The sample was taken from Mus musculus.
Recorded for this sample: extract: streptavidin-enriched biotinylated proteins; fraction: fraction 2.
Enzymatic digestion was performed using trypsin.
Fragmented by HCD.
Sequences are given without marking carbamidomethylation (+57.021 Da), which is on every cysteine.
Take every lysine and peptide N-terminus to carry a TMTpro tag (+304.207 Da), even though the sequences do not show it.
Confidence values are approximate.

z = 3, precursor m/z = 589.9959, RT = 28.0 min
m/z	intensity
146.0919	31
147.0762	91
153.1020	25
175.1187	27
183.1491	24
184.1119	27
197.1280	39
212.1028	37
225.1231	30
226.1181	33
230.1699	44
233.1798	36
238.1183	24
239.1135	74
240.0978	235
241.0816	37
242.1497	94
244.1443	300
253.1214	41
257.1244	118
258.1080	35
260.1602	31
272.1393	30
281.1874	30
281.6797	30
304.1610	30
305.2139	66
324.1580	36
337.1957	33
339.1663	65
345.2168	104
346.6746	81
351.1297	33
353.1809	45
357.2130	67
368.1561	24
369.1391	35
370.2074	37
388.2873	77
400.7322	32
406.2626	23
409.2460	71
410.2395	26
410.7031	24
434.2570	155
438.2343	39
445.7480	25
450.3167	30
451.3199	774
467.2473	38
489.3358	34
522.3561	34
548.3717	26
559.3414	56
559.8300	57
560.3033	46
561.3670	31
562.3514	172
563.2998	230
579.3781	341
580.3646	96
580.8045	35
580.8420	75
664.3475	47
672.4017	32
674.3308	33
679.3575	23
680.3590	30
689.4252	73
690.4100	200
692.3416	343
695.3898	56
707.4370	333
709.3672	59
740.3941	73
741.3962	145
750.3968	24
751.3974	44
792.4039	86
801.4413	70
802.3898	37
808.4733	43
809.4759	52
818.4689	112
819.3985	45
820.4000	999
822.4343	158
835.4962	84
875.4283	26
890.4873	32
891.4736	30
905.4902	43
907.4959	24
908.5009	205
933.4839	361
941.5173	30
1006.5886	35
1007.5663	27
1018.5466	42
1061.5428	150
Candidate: EEEQLQQQK, secure, 99%
Mods: only the fixed ones | Precursor mass error: -0.1 ppm | Intensity explained: 59% | Backbone bonds with an ion: 8 of 8 | Source protein: Ubiquitin carboxyl-terminal hydrolase 8 (Usp8, Q80U87) | Residues: 129-137 | Residues whose order the peaks leave open: none
Assigned peaks: [(451.3199, "y1"), (579.3781, "y2"), (707.4370, "y3"), (835.4962, "y4"), (434.2570, "b1"), (563.2998, "b2"), (692.3416, "b3"), (820.4000, "b4"), (933.4839, "b5"), (1061.5428, "b6"), (561.3670, "y2-18"), (562.3514, "y2-17"), (281.6797, "y2-17^2+"), (689.4252, "y3-18"), (690.4100, "y3-17"), (818.4689, "y4-17"), (674.3308, "b3-18"), (802.3898, "b4-18"), (406.2626, "a1"), (664.3475, "a3"), (792.4039, "a4"), (905.4902, "a5"), (240.0978, "int(EQ-18)"), (242.1497, "int(QL)"), (257.1244, "int(QQ)"), (258.1080, "int(EQ)"), (370.2074, "int(QLQ)"), (305.2139, "tag ion")]